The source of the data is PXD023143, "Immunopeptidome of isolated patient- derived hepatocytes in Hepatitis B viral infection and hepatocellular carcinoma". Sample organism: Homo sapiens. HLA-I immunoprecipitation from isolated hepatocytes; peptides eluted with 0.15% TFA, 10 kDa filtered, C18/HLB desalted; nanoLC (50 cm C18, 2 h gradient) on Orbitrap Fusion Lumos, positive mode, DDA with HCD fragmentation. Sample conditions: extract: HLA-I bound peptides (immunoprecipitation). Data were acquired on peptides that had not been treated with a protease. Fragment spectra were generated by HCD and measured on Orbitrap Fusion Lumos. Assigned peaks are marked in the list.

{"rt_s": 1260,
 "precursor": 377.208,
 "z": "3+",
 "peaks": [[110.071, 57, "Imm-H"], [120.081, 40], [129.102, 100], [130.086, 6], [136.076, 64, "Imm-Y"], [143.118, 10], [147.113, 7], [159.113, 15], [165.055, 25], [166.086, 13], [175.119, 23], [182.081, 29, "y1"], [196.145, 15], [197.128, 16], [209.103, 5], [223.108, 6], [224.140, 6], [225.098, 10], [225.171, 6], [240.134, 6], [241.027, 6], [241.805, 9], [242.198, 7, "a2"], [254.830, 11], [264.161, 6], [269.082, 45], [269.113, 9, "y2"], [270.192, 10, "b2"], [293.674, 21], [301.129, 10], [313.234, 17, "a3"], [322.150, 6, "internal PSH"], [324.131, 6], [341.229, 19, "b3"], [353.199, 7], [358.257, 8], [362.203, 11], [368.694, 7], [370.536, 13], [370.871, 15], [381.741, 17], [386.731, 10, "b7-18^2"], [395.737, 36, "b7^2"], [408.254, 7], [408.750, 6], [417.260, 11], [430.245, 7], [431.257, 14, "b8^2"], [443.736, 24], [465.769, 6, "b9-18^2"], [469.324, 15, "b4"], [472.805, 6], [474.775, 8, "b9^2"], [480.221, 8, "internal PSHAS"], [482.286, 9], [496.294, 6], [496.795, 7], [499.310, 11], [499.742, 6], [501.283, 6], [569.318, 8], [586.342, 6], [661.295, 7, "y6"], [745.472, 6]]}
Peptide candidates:
* RIAKPSHASY: 0.99
Mods: none
Monoisotopic mass: 1128.6040 Da
Share of listed intensity explained: 34%
Bond coverage: 6 of 9
Source protein: Ras-associated and pleckstrin homology domains-containing protein 1 (RAPH1, Q70E73)
Location: 142-151
Organism: Homo sapiens
Precursor neutral mass: 1128.602 Da
Residues whose order the peaks leave open: R1-I2, P5-H7